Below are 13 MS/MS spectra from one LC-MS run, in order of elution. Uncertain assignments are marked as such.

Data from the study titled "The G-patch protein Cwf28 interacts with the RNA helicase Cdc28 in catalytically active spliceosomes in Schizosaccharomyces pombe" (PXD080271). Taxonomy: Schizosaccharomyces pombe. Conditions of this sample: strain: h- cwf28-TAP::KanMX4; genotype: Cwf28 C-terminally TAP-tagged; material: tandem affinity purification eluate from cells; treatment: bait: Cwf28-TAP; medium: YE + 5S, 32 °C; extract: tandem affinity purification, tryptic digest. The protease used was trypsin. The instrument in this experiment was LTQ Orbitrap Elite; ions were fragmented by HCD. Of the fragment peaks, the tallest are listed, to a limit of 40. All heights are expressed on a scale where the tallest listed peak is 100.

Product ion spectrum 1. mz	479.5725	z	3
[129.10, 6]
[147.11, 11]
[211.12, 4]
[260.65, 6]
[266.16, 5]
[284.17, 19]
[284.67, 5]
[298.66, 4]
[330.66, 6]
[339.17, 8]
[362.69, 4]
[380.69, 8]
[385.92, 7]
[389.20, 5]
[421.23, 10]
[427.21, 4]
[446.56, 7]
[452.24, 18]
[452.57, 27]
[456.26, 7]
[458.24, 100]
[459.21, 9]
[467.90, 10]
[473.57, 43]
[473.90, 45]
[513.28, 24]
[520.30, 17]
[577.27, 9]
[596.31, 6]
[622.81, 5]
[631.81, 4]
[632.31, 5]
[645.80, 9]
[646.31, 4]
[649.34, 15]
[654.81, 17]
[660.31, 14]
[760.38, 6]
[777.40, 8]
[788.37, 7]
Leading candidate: AREVGM(+15.99)QEVHHK
P(correct): 99%
Alternative assignments: none close
Calculated monoisotopic mass: 1435.6990 Da
Protein match: Elongator complex protein 3 (elp3, O14023)
Protein's organism: Schizosaccharomyces pombe
Fragment matches:
- y1-18, 129.10
- y1, 147.11
- y3^2+, 211.12
- y4^2+, 260.65
- y2-18, 266.16
- y2, 284.17
- b6^2+, 330.66
- b3-18, 339.17
- y6-17^2+, 380.69
- y6^2+, 389.20
- y3, 421.23
- b4, 456.26
- p-64^3+, 458.24
- b8^2+, 459.21
- p-18^3+, 473.57
- p-17^3+, 473.90
- b5, 513.28
- y4, 520.30
- b10^2+, 577.27
- b6-64, 596.31
- y5-17, 632.31
- b11^2+, 645.80
- y5, 649.34
- b6, 660.31
- y6-17, 760.38
- y6, 777.40
- b7, 788.37

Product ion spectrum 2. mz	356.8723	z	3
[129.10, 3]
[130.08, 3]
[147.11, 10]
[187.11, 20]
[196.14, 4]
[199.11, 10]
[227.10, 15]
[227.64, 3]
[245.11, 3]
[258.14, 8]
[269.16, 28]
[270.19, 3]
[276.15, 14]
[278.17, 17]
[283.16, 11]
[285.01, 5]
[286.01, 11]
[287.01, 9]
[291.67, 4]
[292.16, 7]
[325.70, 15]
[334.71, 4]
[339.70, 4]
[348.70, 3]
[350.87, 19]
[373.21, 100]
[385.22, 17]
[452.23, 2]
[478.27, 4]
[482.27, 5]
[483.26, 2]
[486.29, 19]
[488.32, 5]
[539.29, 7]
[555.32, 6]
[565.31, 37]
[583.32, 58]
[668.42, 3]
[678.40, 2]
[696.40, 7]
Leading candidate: LRDPTLPEK
P(correct): 99%
Alternative assignments: none close
Calculated monoisotopic mass: 1067.5975 Da
Protein match: Elongator complex protein 1 (elp1, O59704)
Protein's organism: Schizosaccharomyces pombe
Fragment matches:
- y1-17, 130.08
- y1, 147.11
- y3^2+, 187.11
- internal-PT, 199.11
- internal-PE, 227.10
- y2-18, 258.14
- b2, 270.19
- y2, 276.15
- b5-18^2+, 283.16
- b5^2+, 292.16
- b6-18^2+, 339.70
- b6^2+, 348.70
- p-18^3+, 350.87
- y3, 373.21
- b3, 385.22
- y8^2+, 478.27
- b4, 482.27
- y4, 486.29
- a5, 555.32
- b5-18, 565.31
- b5, 583.32
- b6, 696.40

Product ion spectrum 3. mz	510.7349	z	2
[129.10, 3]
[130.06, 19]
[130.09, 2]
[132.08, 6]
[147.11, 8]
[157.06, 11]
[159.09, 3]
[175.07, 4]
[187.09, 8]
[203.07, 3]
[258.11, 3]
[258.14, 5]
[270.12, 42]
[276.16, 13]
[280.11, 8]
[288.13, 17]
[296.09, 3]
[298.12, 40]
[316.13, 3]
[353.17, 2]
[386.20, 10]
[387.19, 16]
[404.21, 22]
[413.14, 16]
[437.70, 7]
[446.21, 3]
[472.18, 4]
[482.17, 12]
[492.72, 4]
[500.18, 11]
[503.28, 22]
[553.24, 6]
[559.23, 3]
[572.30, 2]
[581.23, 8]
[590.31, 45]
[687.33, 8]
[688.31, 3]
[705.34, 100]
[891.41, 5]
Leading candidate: EWDSVQEK
P(correct): 99%
Alternative assignments: none close
Calculated monoisotopic mass: 1019.4560 Da
Protein match: Pre-mRNA-splicing factor cwf24 (cwf24, Q9P6R8)
Protein's organism: Schizosaccharomyces pombe
Fragment matches:
- y1-18, 129.10
- y1-17, 130.09
- y1, 147.11
- imm(W), 159.09
- internal-DS-28, 175.07
- internal-DS, 203.07
- internal-QE, 258.11
- y2-18, 258.14
- y2, 276.16
- a2, 288.13
- b2-18, 298.12
- b2, 316.13
- y6^2+, 353.17
- y3-18, 386.20
- y3-17, 387.19
- y3, 404.21
- b3-18, 413.14
- y7-17^2+, 437.70
- y7^2+, 446.21
- b4-18, 500.18
- y4, 503.28
- y5-18, 572.30
- y5, 590.31
- y6-18, 687.33
- y6-17, 688.31
- y6, 705.34
- y7, 891.41

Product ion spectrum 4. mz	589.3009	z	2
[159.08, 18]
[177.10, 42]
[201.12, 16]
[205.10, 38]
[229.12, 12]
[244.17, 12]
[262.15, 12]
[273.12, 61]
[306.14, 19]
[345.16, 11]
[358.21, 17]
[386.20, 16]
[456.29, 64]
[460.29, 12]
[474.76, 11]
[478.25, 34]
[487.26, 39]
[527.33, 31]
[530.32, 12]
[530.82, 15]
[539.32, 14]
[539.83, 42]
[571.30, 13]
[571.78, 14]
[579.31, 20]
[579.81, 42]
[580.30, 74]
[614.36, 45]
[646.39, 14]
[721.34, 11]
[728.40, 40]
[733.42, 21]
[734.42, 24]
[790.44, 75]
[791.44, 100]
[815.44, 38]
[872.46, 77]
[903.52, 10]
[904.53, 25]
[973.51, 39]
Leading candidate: GFTGSNSAPLAR
P(correct): 99%
Alternative assignments: none close
Calculated monoisotopic mass: 1176.5887 Da
Protein match: ATP-dependent RNA helicase dbp2 (dbp2, P24782)
Protein's organism: Schizosaccharomyces pombe
Fragment matches:
- a2, 177.10
- b2, 205.10
- b3, 306.14
- b4-18, 345.16
- y4, 456.29
- y10-18^2+, 478.25
- y10^2+, 487.26
- y5, 527.33
- p-18^2+, 580.30
- y6, 614.36
- y7, 728.40
- y8, 815.44
- y9, 872.46
- y10, 973.51
Looks chimeric with: TGNLGSSVVVSR (2+), giving b2 159.08, y2 262.15, b3 273.12, b4 386.20, y4 460.29, y6 646.39, y7 733.42, y8 790.44, y9 903.52

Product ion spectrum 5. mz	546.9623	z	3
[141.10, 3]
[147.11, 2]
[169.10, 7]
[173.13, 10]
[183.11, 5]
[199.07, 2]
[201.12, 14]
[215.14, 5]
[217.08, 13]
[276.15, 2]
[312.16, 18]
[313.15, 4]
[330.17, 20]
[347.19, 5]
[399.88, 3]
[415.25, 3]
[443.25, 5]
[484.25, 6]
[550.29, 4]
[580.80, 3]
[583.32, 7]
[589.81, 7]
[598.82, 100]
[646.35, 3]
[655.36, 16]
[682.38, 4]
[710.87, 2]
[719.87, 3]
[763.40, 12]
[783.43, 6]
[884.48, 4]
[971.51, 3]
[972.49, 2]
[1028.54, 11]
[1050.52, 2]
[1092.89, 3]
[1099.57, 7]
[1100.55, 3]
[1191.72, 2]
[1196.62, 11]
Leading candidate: ISELPAGSTTVVHAEK
P(correct): 99%
Alternative assignments: none close
Calculated monoisotopic mass: 1637.8625 Da
Protein match: Nascent polypeptide-associated complex subunit alpha (egd2, P87147)
Protein's organism: Schizosaccharomyces pombe
Fragment matches:
- internal-PA-28, 141.10
- y1, 147.11
- internal-PA, 169.10
- a2, 173.13
- b2-18, 183.11
- internal-SE-18, 199.07
- b2, 201.12
- internal-SE, 217.08
- y2, 276.15
- b3-18, 312.16
- b3, 330.17
- y3, 347.19
- a4, 415.25
- b4, 443.25
- y4, 484.25
- y11^2+, 550.29
- y5, 583.32
- y12-18^2+, 589.81
- y12^2+, 598.82
- y13-18^2+, 646.35
- y13^2+, 655.36
- y6, 682.38
- y14-18^2+, 710.87
- y14^2+, 719.87
- y15^2+, 763.40
- y7, 783.43
- y8, 884.48
- y9, 971.51
- y10, 1028.54
- y11, 1099.57
- y12, 1196.62

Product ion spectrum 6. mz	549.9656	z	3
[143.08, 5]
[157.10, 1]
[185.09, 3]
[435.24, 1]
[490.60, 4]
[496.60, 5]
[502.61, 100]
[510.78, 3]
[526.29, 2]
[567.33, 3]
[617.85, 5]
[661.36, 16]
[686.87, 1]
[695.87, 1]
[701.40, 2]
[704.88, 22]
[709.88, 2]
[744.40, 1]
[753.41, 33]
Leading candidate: AAPSSTLYRPGATLSR
P(correct): 90%
Alternative assignments: none close
Calculated monoisotopic mass: 1646.8740 Da
Protein match: Pre-mRNA-processing protein 45 (prp45, Q09882)
Protein's organism: Schizosaccharomyces pombe
Fragment matches:
- b2, 143.08
- internal-PS-28, 157.10
- internal-PS, 185.09
- y14^3+, 502.61
- y9^2+, 510.78
- y15^3+, 526.29
- y10^2+, 567.33
- y11^2+, 617.85
- y12^2+, 661.36
- y13-18^2+, 695.87
- y7, 701.40
- y13^2+, 704.88
- y14-18^2+, 744.40
- y14^2+, 753.41

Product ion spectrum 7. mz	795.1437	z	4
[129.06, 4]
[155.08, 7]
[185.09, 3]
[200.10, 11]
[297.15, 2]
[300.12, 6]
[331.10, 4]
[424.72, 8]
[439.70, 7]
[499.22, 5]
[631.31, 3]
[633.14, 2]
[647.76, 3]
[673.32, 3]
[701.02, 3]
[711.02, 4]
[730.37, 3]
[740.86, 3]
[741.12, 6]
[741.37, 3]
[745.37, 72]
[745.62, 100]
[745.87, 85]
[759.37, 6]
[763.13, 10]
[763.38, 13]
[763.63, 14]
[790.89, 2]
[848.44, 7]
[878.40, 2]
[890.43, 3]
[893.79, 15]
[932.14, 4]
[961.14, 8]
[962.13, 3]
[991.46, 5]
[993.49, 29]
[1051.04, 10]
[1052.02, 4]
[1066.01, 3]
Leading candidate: AGAPSDPSSVHAPSSLEKPAGTGDLPSSEISTK
P(correct): 60%
Alternative assignments: none close
Fragment matches:
- b3, 200.10
- b4, 297.15
- internal-PSD, 300.12
- y8^2+, 424.72
- b6, 499.22
- y14-17^2+, 673.32
- y21^3+, 701.02
- y15^2+, 730.37
- y30^4+, 745.37
- y30^4+ M+1, 745.62
- y30^4+ M+2, 745.87
- y31^4+, 763.13
- y31^4+ M+1, 763.38
- y31^4+ M+2, 763.63
- p-17^4+, 790.89
- y8, 848.44
- y27^3+, 893.79
- y28^3+, 932.14
- y29^3+, 961.14
- y30^3+, 993.49
- y21^2+, 1051.04

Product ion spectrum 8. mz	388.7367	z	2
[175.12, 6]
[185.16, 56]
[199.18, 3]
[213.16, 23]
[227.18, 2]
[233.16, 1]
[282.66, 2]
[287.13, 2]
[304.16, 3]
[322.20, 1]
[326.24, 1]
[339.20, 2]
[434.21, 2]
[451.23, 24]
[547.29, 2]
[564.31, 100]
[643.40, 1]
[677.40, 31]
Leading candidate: VLFGVNK
P(correct): 80%
Alternative assignments: none close
Fragment matches:
- a2, 185.16
- b2, 213.16
- y5^2+, 282.66
- y6^2+, 339.20
- y5-17, 547.29
- y5, 564.31
- y6, 677.40

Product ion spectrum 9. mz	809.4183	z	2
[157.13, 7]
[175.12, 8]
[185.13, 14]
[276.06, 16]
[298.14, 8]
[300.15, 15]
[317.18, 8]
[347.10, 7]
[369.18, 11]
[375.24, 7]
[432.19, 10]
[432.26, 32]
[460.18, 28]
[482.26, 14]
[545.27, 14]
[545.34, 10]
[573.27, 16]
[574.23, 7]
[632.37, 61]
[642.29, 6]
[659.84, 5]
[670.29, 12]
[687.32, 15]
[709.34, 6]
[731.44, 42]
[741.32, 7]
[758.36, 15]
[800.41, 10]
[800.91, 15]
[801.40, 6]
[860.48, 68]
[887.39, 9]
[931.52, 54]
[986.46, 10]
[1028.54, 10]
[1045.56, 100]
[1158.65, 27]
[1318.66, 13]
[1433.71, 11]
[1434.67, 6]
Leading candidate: LADC(+57.02)LNAEVSLGTVR
P(correct): 99%
Alternative assignments: none close
Calculated monoisotopic mass: 1616.8192 Da
Protein match: Pre-mRNA-splicing factor brr2 (brr2, Q9UT24)
Protein's organism: Schizosaccharomyces pombe
Fragment matches:
- a2, 157.13
- y1, 175.12
- b2, 185.13
- internal-DC(+57.02), 276.06
- b3, 300.15
- internal-ADC(+57.02), 347.10
- y3, 375.24
- a4, 432.19
- y4, 432.26
- b4, 460.18
- a5, 545.27
- y5, 545.34
- b5, 573.27
- y6, 632.37
- y12^2+, 659.84
- b6-17, 670.29
- b6, 687.32
- y7, 731.44
- b7-17, 741.32
- b7, 758.36
- p-18^2+, 800.41
- p-17^2+, 800.91
- y8, 860.48
- b8, 887.39
- y9, 931.52
- b9, 986.46
- y10-17, 1028.54
- y10, 1045.56
- y11, 1158.65
- y13, 1433.71

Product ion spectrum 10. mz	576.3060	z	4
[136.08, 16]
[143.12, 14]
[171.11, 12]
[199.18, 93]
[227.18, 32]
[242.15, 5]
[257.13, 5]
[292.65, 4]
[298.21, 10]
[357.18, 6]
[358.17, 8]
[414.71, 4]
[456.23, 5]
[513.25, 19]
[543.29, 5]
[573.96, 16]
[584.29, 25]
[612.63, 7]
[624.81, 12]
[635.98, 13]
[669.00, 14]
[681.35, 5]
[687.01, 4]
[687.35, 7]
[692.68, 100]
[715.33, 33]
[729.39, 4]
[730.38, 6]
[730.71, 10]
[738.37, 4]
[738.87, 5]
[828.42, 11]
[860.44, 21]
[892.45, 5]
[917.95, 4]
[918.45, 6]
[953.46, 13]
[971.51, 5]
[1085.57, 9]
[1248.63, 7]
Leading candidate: LIAVADPFKEINYLMAGHSGR
P(correct): 99%
Alternative assignments: none close
Calculated monoisotopic mass: 2301.1940 Da
Protein match: Elongator complex protein 2 (elp2, O94533)
Protein's organism: Schizosaccharomyces pombe
Fragment matches:
- imm(Y), 136.08
- internal-AV-28, 143.12
- internal-AV, 171.11
- a2, 199.18
- b2, 227.18
- internal-AVA, 242.15
- y5^2+, 257.13
- y6^2+, 292.65
- b3, 298.21
- internal-EIN, 357.18
- y7^2+, 358.17
- y8^2+, 414.71
- y4, 456.23
- y5, 513.25
- y15^3+, 573.96
- y6, 584.29
- y17^3+, 635.98
- y18^3+, 669.00
- y19^3+, 692.68
- y7, 715.33
- b13-17^2+, 729.39
- y20^3+, 730.38
- y20^3+ M+1, 730.71
- y13^2+, 738.37
- y13^2+ M+1, 738.87
- y8, 828.42
- y15^2+, 860.44
- y16^2+, 917.95
- y16^2+ M+1, 918.45
- y17^2+, 953.46

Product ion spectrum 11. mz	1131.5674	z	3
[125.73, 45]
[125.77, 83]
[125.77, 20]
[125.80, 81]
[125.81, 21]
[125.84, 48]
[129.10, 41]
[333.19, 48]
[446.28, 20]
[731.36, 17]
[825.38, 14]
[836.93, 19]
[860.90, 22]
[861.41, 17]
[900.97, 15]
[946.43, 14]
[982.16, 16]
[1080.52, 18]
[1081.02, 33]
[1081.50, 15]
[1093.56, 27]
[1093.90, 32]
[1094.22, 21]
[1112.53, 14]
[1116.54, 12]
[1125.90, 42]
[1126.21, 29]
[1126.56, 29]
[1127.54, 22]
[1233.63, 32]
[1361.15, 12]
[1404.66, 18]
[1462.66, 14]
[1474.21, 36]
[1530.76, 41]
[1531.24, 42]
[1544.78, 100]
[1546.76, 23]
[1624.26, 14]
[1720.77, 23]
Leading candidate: DAFDVNQRPTFLGMGAKPVDSELTELDIWK
P(correct): 90%
Alternative assignments: none close
Calculated monoisotopic mass: 3391.6758 Da
Protein match: Pre-mRNA-splicing factor cwf28 (cwf28, O43031)
Protein's organism: Schizosaccharomyces pombe
Fragment matches:
- y1-18, 129.10
- y2, 333.19
- y3, 446.28
- b13^2+, 731.36
- b15^2+, 825.38
- y14^2+, 836.93
- b16^2+, 860.90
- y16^2+, 900.97
- b8, 946.43
- b20^2+, 1080.52
- b20^2+ M+1, 1081.02
- p-17^3+, 1125.90
- y10, 1233.63
- b27^2+, 1474.21
- b28^2+, 1530.76
- y13, 1544.78

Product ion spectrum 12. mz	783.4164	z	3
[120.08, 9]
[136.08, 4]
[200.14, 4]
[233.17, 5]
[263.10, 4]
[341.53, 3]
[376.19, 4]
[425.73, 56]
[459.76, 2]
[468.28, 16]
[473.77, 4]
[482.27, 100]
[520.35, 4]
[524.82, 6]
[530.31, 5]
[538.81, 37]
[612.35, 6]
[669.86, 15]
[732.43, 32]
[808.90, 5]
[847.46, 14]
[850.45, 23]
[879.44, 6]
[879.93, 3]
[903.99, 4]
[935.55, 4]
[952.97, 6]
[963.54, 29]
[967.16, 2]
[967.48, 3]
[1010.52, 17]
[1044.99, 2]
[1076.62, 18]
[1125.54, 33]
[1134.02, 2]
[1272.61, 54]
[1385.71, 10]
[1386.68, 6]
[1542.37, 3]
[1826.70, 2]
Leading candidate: THRLDLNILFDYDPDLFLK
P(correct): 90%
Alternative assignments: none close
Calculated monoisotopic mass: 2347.2212 Da
Protein match: Elongator complex protein 1 (elp1, O59704)
Protein's organism: Schizosaccharomyces pombe
Fragment matches:
- imm(F), 120.08
- imm(Y), 136.08
- internal-FD, 263.10
- internal-LFD, 376.19
- b7^2+, 425.73
- b8-17^2+, 473.77
- b8^2+, 482.27
- y4, 520.35
- b9-17^2+, 530.31
- b9^2+, 538.81
- b10^2+, 612.35
- b11^2+, 669.86
- y6, 732.43
- b13^2+, 808.90
- y7, 847.46
- b7, 850.45
- a8, 935.55
- b8, 963.54
- y8, 1010.52
- b9, 1076.62
- y9, 1125.54
- y10, 1272.61
- y11, 1385.71

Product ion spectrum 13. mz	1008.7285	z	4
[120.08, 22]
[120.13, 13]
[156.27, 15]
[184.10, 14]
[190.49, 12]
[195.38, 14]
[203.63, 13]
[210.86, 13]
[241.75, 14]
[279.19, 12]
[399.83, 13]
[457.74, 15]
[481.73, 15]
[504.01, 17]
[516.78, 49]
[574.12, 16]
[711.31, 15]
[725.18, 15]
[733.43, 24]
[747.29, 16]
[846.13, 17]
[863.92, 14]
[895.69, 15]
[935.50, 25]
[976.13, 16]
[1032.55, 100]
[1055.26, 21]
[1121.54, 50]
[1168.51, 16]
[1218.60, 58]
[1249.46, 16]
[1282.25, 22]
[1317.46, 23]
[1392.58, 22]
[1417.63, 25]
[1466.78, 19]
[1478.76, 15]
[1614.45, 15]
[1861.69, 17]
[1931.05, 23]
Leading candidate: LVEFDSPSFVSDNGDIDEIQSMQFLGEPMAIC(+57.02)LSLK
P(correct): 60%
Alternative assignments: none close
Fragment matches:
- imm(F), 120.08
- y9^2+, 516.78
- y6, 733.43
- y8, 935.50
- y9, 1032.55
- b10, 1121.54
- y11, 1218.60
- y13, 1478.76